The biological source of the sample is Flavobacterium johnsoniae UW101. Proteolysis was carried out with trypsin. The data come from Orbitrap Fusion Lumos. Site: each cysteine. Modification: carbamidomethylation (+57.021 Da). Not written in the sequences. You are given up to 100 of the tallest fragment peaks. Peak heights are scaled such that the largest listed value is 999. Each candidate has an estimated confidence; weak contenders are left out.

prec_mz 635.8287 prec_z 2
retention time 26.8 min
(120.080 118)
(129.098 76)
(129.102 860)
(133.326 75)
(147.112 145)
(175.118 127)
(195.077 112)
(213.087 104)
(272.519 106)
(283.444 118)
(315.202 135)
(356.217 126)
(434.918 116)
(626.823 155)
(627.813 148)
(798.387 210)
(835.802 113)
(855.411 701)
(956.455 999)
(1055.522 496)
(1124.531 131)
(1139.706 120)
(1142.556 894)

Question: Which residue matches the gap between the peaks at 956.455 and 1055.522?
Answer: Observed difference: 99.067. Matching residue: valine (V). Residue mass: 99.068.

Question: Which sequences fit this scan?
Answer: KSVTGSFGQGFR
P(correct): 99%

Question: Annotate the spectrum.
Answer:
956.455 y9
1142.556 y11
855.411 y8
1055.522 y10
798.387 y7
626.823 parent-H2O^2
315.202 b3
175.118 y1
120.080 immonium F

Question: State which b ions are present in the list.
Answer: b3.